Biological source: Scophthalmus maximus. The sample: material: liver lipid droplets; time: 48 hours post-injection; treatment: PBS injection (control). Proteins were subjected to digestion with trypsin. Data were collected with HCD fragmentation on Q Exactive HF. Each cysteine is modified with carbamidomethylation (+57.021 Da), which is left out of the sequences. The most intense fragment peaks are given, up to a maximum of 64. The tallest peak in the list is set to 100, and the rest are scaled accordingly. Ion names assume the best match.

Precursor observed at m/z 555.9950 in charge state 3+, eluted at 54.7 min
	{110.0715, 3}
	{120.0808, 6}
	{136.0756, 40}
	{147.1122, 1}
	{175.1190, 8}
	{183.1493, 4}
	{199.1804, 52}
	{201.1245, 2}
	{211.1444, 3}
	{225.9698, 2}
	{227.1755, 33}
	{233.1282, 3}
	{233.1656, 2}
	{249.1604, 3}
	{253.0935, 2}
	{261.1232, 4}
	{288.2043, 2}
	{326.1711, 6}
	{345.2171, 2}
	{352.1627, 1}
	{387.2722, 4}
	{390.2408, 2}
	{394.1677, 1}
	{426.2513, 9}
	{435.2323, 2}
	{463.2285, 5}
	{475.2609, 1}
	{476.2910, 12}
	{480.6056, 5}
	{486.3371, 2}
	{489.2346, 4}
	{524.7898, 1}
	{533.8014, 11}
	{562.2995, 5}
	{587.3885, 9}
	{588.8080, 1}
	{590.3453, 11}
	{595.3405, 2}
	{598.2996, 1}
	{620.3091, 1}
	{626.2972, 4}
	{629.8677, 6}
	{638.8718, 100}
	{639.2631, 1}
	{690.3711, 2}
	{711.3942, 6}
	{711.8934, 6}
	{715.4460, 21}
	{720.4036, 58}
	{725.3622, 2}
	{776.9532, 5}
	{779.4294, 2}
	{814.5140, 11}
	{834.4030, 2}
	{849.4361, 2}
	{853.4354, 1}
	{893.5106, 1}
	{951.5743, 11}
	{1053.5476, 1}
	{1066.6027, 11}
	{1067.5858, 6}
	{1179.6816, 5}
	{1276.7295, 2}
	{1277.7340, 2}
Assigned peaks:
- y_1 +R, 175.1190
- y_2 +I, 288.2043
- y_3 +V, 387.2722
- y_4 +V, 486.3371
- y_5 +T, 587.3885
- y_6 +Q, 715.4460
- y_7 +V, 814.5140
- y_8 +H, 951.5743
- y_8(2+), 476.2910
- y_9 +D, 1066.6027
- y_9(2+), 533.8014
- y_10 +L, 1179.6816
- y_10(2+), 590.3453
- y_11 +P, 1276.7295
- y_11(2+), 638.8718
- y_11(3+), 426.2513
- y_12(2+) +Y, 720.4036
- y_12(3+), 480.6056
- y_13(2+) +L, 776.9532
- b_2 +LL, 227.1755
- b_3 +Y, 390.2408
- y_11-H2O(2+), 629.8677
- y_12-H2O(2+), 711.3942
- y_12-NH3(2+), 711.8934
- a_2, 199.1804
- int PL-CO, 183.1493
- int TV, 201.1245
- int PL, 211.1444
- int YP-CO, 233.1282
- int DH, 253.0935
- int YP, 261.1232
- int PLD, 326.1711
- int DHV, 352.1627
- int PLDH, 463.2285
- int YPLD, 489.2346
- int PLDHV, 562.2995
- imm(H), 110.0715
- imm(Y), 136.0756
- y_11+i, 1277.7340
Interpretation: LLYPLDHVQTVVIR (0.99)
Modifications: none
Precursor error: +1.1 ppm
Backbone bonds with an ion: 13 of 13
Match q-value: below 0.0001
Measured neutral mass: 1664.963 Da
Residues whose order the peaks leave open: none